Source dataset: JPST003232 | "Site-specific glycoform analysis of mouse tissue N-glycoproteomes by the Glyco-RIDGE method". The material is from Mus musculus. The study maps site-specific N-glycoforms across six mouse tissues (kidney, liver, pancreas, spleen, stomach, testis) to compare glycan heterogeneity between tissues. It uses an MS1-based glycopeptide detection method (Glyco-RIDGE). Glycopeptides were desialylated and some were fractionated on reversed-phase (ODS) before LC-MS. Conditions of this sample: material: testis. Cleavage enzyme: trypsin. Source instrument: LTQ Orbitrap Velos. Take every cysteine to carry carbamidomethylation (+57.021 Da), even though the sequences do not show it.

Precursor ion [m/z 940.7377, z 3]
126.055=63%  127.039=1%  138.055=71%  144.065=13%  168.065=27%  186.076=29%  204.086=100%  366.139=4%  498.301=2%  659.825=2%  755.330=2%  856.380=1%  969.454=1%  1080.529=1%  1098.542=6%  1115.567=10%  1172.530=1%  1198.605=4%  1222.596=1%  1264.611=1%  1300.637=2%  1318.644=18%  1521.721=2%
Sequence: STEVSN(HexNAc6Hex3)HTLK [0.90]
Formula: C112H186N20O63
Bonds covered: 4 of 9
Order taken from the database: S1-N6
Ion assignments:
| m/z | ion |
|---|---|
| 138.055 | ox HexNAc fragment |
| 144.065 | ox HexNAc fragment |
| 168.065 | ox HexNAc-2H2O |
| 186.076 | ox HexNAc-H2O |
| 204.086 | ox HexNAc |
| 366.139 | ox HexHexNAc |
| 498.301 | y(4) |
| 659.825 | Y1++ |
| 755.330 | b(7) |
| 856.380 | b(8) |
| 969.454 | b(9) |
| 1115.567 | Y0 |
| 1318.644 | Y1 |
| 1521.721 | Y2 |